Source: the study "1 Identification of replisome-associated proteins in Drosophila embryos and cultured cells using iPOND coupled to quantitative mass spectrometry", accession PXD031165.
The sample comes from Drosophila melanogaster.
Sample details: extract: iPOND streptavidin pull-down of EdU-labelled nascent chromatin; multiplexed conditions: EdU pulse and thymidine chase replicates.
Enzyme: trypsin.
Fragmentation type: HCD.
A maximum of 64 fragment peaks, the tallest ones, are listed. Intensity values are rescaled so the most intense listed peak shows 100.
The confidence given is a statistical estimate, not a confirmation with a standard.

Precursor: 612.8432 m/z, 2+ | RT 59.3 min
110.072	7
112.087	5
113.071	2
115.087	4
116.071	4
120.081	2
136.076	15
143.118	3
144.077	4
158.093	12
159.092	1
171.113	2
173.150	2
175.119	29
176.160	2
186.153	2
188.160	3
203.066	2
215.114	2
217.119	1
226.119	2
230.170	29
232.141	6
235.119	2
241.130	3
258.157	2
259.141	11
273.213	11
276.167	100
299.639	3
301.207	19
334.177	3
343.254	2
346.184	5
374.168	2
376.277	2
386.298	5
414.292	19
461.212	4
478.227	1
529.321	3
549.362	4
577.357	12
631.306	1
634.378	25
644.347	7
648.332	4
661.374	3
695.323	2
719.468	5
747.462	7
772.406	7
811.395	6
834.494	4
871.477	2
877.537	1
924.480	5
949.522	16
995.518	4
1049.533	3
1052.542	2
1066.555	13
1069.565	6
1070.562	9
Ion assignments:
175.119: y1
276.167: y2
478.227: y4
648.332: y6
811.395: y7
924.480: y8
301.207: b1
414.292: b2
577.357: b3
634.378: b4
747.462: b5
834.494: b6
949.522: b7
158.093: y1-NH3
258.157: y2-H2O
259.141: y2-NH3
374.168: y3-NH3
631.306: y6-NH3
273.213: a1
386.298: a2
549.362: a3
719.468: a5
143.118: int GI-CO
171.113: int GI
203.066: int SD
334.177: int LYG
112.087: immonium R-NH3
136.076: immonium Y
230.170: whole tag
Interpretation: [+229.1629]-ALYGISDTR
P(correct): 0.99
Mass error: +0.5 ppm; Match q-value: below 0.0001; Order not fixed by the main ion series: none